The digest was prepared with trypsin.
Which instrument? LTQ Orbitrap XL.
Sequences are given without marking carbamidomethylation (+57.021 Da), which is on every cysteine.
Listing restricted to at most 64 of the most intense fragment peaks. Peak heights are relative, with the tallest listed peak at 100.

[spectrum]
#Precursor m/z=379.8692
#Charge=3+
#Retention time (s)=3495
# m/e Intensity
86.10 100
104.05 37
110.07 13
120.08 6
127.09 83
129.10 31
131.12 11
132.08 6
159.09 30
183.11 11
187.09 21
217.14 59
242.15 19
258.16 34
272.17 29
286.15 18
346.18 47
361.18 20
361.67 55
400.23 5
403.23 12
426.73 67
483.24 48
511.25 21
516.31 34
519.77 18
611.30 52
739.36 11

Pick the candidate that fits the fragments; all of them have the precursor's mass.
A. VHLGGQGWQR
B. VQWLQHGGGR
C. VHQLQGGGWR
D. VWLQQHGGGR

D.

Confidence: 0.99
Explained peaks: 346.18: y4, 483.24: y5, 611.30: y6, 739.36: y7, 426.73: y8^2, 519.77: y9^2, 286.15: b2, 361.67: y7-NH3^2, 511.25: y9-NH3^2, 258.16: a2, 242.15: int LQ, 86.10: immonium L/I, 110.07: immonium H, 159.09: immonium W